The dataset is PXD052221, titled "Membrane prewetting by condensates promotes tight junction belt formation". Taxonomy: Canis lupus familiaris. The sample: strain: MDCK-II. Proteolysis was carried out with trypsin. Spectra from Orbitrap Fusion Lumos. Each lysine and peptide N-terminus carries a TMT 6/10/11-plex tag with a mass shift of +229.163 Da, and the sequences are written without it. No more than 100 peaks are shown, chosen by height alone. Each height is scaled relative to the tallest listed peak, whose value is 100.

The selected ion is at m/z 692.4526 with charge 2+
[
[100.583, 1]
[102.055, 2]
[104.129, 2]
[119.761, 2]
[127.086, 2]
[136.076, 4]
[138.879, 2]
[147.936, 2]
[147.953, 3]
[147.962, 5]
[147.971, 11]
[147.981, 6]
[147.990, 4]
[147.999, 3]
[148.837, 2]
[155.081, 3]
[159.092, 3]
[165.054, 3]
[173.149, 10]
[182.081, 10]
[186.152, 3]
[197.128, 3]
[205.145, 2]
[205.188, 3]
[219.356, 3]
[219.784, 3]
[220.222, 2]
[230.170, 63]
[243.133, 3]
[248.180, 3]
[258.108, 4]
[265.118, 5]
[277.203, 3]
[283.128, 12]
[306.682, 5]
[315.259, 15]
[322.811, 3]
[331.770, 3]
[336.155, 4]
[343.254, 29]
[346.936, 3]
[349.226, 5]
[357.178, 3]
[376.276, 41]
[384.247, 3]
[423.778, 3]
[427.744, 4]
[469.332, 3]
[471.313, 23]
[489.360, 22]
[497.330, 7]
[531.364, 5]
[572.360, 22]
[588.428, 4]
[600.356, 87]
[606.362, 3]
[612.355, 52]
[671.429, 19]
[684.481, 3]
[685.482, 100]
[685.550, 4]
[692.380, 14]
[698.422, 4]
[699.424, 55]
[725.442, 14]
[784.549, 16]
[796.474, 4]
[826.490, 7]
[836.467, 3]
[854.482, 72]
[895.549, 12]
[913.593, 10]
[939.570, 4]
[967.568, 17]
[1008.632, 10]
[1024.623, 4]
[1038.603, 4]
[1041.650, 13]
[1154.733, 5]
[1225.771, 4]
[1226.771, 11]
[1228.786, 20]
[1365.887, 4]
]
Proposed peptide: LQEVPVLK [confident]
Modifications: only the fixed ones
Molecular formula: C59[13C]8H116N12[15N]2O16
Calculated mass: 1382.8903 Da
Precursor error: +0.3 ppm
Cleavages seen: 7 of 7
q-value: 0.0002
Species: Canis lupus
Residues whose order the peaks leave open: none
Peak annotations: 376.276 [y1 +K]; 489.360 [y2 +L]; 588.428 [y3 +V]; 685.482 [y4 +P]; 784.549 [y5 +V]; 913.593 [y6 +E]; 1041.650 [y7 +Q]; 343.254 [b1 +L]; 471.313 [b2 +Q]; 600.356 [b3 +E]; 699.424 [b4 +V]; 796.474 [b5 +P]; 895.549 [b6 +V]; 1008.632 [b7 +L]; 1024.623 [y7-17]; 315.259 [a1]; 572.360 [a3]; 671.429 [a4]; 197.128 [internal VP]; 258.108 [internal QE]; 357.178 [internal QEV]; 102.055 [immonium E]; 230.170 [intact tag]